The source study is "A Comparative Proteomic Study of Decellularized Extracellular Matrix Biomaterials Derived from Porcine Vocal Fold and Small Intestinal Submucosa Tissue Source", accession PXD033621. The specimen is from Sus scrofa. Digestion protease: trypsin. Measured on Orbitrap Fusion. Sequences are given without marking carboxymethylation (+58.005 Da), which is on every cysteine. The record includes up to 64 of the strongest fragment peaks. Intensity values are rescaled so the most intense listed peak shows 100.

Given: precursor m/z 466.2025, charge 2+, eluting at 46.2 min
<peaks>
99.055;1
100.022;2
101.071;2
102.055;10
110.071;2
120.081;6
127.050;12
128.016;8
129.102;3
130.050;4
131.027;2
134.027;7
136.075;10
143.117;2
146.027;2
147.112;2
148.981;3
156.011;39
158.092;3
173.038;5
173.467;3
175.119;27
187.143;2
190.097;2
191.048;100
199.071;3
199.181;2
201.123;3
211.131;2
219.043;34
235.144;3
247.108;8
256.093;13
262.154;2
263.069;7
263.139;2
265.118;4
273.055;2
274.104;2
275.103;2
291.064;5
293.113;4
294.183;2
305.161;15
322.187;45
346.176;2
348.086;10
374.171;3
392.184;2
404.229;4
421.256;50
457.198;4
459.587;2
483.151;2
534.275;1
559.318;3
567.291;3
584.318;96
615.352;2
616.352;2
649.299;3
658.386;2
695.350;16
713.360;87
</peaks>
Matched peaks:
* 191.048 = a2
* 584.318 = y4
* 713.360 = y5
* 421.256 = y3
* 322.187 = y2
* 219.043 = b2
* 175.119 = y1
* 695.350 = y5-H2O
* 305.161 = y2-NH3
* 102.055 = immonium E
* 348.086 = b3
* 136.075 = immonium Y
* 263.069 = CE-CO internal
* 120.081 = immonium F
* 291.064 = CE internal
* 457.198 = parent-H2O++
* 293.113 = EY internal
* 404.229 = y3-NH3
* 265.118 = EY-CO internal
* 567.291 = y4-NH3
* 235.144 = YV-CO internal
* 374.171 = EYV-H2O internal
* 158.092 = y1-NH3
* 263.139 = YV internal
* 275.103 = EY-H2O internal
* 273.055 = CE-H2O internal
* 392.184 = EYV internal
Peptide call: GCEYVFR, probability 99%
Mods: only the fixed ones | Precursor mass error: -0.1 ppm | Bond coverage: 5 of 6 | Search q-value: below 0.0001 | Order taken from the database: G1-C2